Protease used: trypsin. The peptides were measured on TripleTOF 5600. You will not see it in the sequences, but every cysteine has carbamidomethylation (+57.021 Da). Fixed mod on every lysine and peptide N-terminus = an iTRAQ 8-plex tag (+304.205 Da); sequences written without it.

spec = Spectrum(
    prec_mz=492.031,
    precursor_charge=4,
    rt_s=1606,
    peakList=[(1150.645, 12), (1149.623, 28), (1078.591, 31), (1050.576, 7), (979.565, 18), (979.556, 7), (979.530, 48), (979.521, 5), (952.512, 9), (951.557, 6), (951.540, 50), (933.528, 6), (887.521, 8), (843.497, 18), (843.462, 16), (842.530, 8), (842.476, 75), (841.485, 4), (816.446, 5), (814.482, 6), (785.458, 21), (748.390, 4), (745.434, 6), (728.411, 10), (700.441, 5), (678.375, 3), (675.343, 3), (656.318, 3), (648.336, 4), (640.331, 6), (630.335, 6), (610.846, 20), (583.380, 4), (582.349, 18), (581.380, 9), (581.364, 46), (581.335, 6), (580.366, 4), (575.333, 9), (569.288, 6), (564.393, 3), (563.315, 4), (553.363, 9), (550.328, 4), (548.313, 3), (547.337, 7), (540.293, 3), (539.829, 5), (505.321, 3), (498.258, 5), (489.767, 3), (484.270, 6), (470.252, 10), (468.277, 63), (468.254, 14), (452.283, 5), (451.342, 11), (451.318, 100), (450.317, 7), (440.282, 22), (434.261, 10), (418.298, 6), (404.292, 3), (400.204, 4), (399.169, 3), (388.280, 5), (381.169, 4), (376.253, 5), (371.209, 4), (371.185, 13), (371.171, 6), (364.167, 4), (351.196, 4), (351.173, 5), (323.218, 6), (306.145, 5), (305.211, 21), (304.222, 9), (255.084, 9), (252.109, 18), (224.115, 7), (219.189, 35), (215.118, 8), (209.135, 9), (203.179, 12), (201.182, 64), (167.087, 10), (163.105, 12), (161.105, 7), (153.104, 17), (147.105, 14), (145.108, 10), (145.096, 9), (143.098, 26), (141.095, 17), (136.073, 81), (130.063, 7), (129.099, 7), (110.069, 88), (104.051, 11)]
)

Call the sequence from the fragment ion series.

The neutral mass calculated from the precursor m/z 492.031 and charge 4+ is 1964.095 Da.

y series read C-terminus first; origin at water plus a proton (19.018):
y1 451.318: +432.300 = K(+304.21)
y2 582.349: +131.031 = M
y4 816.446: +234.097 = possibly A + Y, or F + S, or H + P
Gap from the last y ion to MH+: 1148.66 = a gap, left open

Start at 1.007 (a proton) and follow the b series from the N-terminus:
b1 468.277: +467.270 = Y with the terminal +304.21
b2 581.364: +113.087 = L/I
b4 785.458: +204.094 = possibly F + G
b5 842.476: +57.018 = G
b6 979.530: +137.054 = H
b7 1078.591: +99.061 = V
b8 1149.623: +71.032 = A

The steps fix YL[204.094 Da]GHVA[234.097 Da]MK, where a mass stands for residues that they leave open. Each L may be isoleucine.

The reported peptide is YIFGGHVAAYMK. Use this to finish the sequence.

204.094 Da is FG, whose residues add up to 204.090.
234.097 Da is AY, whose residues add up to 234.100.
The peptide's calculated mass is 1964.080 Da.

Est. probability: 99%
Fragment matches: 451.318 is y1, 582.349 is y2, 745.434 is y3, 816.446 is y4, 468.277 is b1, 581.364 is b2, 785.458 is b4, 842.476 is b5, 979.530 is b6, 1078.591 is b7, 1149.623 is b8, 610.846 is b9++, 440.282 is a1, 553.363 is a2, 700.441 is a3, 814.482 is a5, 951.540 is a6, 252.109 is int. GGH, 306.145 is int. AAY, 104.051 is M immonium, 110.069 is H immonium, 136.073 is Y immonium, 305.211 is tag ion